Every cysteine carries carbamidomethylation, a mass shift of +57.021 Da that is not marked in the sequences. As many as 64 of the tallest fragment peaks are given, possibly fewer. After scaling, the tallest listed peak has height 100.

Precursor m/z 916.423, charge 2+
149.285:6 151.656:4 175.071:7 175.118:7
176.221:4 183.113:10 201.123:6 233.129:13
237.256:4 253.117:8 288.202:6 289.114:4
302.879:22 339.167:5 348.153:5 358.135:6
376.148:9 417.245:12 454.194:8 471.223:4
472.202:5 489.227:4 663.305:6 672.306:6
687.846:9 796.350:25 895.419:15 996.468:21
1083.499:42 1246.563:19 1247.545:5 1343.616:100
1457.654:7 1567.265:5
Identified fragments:
175.071: internal SS
175.118: y1
183.113: b2-H2O
201.123: b2
288.202: y2
289.114: internal SSN
348.153: internal PYS
376.148: internal SSSN
417.245: y3
471.223: b5-H2O
472.202: b5-NH3
489.227: b5
663.305: y11-H2O^2
672.306: y11^2
796.350: y6
895.419: y7
996.468: y8
1083.499: y9
1246.563: y10
1343.616: y11
1457.654: y12
Rank 1: ISSSNPYSTVTM[Dioxidation]DELR
Est. probability: 80%

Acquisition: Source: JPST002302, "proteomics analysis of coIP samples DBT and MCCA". The material is from Mus musculus. Sample conditions: treatment: IgG control pull-down. Proteins were subjected to digestion with trypsin. Instrument: Q Exactive (fragmentation by HCD).